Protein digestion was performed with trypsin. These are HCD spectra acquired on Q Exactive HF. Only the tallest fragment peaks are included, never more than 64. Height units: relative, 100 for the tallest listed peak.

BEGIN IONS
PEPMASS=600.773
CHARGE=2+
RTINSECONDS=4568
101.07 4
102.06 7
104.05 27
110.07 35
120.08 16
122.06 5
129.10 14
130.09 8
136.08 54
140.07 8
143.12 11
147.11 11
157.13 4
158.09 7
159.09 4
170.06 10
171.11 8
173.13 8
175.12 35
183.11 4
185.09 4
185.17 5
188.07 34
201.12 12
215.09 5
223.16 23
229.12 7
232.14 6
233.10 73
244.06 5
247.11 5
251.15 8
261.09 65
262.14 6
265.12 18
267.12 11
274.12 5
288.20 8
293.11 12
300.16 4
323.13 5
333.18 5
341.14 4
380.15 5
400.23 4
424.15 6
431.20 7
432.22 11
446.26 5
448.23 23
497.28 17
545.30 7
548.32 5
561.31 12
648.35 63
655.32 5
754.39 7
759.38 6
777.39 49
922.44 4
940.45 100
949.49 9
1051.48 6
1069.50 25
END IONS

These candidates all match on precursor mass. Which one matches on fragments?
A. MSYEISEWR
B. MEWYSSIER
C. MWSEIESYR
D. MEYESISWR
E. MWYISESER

MEYESISWR, listed as D. Matched b and y ions by option: 2 for A, 5 for B, 2 for C, 9 for D and 2 for E.

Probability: 0.99
Identified fragments: imm. E = 102.06 | imm. M = 104.05 | imm. Y = 136.08 | y1-NH3 = 158.09 | imm. W = 159.09 | internal SI-CO = 173.13 | y1 = 175.12 | internal SI-H2O = 183.11 | internal SI = 201.12 | a2 = 233.10 | b2 = 261.09 | internal EY-CO = 265.12 | internal SW = 274.12 | internal EY = 293.11 | internal YES = 380.15 | b3 = 424.15 | y3-NH3 = 431.20 | y3 = 448.23 | y4 = 561.31 | y5 = 648.35 | y6-H2O = 759.38 | y6 = 777.39 | y7-H2O = 922.44 | y7 = 940.45 | y8-H2O = 1051.48 | y8 = 1069.50
Apparently also in the isolation window: HIEFQVLADK (2+, m/z 600.33): y1 = 147.11 | b2 = 251.15 | y2 = 262.14 | y3 = 333.18 | y4 = 446.26 | b5 = 655.32 | b6 = 754.39 | y8 = 949.49